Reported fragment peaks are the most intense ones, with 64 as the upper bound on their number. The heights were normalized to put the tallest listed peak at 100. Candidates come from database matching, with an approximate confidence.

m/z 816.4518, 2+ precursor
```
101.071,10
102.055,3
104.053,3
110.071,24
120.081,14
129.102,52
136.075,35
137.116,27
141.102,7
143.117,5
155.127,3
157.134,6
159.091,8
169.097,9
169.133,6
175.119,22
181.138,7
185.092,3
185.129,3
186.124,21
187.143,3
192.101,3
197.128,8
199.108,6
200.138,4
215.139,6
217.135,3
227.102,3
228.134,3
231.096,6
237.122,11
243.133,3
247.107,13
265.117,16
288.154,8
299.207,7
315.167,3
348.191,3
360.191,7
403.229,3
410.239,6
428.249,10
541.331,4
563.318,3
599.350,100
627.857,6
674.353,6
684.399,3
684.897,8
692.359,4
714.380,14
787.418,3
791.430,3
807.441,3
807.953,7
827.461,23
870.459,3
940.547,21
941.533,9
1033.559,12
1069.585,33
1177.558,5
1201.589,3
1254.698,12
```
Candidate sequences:
#1 YTIGKEIIDPVLDR (high)
Modified residues: none
Theoretical neutral mass: 1630.8930 Da
Mass error: -2.4 ppm
Bond coverage: 9 of 13
Species: Homo sapiens
Neutral mass: 1630.889 Da
Order not fixed by the main ion series: Y1-T2, G4-K5, P10-V11, L12-D13
Fragment assignments: 599.350: y5, 136.075: imm. Y, 1069.585: y9, 827.461: y7, 175.119: y1, 940.547: y8, 186.124: internal-GK, 265.117: b2, 714.380: y6, 247.107: b2-H2O, 1033.559: b9, 1254.698: y11, 237.122: a2, 428.249: internal-IGKE, 197.128: internal-PV, 360.191: b3-H2O, 299.207: internal-IGK, 627.857: y11++, 169.133: internal-PV-CO, 215.139: internal-TI, 674.353: b6-H2O, 692.359: b6, 315.167: internal-GKE, 187.143: internal-TI-CO, 403.229: y3, 102.055: imm. E, 243.133: internal-EI, 684.399: y12++, 563.318: b5, 807.441: prec-H2O++

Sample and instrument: The analysed material came from Homo sapiens. The study combines limited proteolysis with SILAC to find proteins whose conformation differs between the non-tumorigenic breast epithelial cell line MCF-10A and the breast cancer cell line MCF-7. Lysates from the two labelled cell lines were mixed and digested either with proteinase K then trypsin, or with trypsin alone. MCF-7 versus MCF-7 mixes served as a null control. Fragmentation was carried out by HCD.